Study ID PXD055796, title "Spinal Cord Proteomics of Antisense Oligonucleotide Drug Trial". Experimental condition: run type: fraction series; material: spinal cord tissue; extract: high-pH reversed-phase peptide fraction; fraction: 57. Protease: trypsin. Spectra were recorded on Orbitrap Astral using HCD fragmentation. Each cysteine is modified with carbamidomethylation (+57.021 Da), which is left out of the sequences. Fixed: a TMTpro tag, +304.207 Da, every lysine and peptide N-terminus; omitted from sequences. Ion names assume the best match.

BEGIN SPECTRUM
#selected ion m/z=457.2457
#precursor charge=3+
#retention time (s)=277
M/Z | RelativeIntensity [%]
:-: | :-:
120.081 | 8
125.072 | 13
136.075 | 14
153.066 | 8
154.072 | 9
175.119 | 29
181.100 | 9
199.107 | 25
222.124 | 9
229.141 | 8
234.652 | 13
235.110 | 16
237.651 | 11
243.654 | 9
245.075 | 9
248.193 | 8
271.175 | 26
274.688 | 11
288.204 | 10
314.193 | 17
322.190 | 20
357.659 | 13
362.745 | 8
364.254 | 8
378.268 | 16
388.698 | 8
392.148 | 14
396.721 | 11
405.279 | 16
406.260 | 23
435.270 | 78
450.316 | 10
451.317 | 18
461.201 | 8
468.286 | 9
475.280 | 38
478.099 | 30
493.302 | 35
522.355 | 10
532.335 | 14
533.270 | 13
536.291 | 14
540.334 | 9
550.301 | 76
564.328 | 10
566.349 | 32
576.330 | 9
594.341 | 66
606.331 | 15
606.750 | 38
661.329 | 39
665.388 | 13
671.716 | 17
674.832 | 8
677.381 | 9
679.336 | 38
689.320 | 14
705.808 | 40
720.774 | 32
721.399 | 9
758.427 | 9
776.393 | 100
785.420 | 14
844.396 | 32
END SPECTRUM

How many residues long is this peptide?
It contains 9 residues.

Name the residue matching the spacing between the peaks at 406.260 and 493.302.
The spacing of 87.042 matches serine (S), whose residue mass is 87.032.

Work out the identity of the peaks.
y1+ +R (175.12), y2+ +I (288.20), y3+ +F (435.27), y4+ +D (550.30), y5+ +E (679.34), y6+ +P (776.39), y6++ (388.70), b1+ +T (406.26), b2+ +S (493.30), b3+ +T (594.34), y2-NH3+ (271.18), y4-NH3+ (533.27), y5-H2O+ (661.33), b2-H2O+ (475.28), b3-H2O+ (576.33), a1+ (378.27), a3+ (566.35), int(TP) (199.11), int(ED) (245.08), int(EDF) (392.15), imm. F (120.08)

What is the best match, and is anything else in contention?
TSTPEDFIR
Confidence: 99%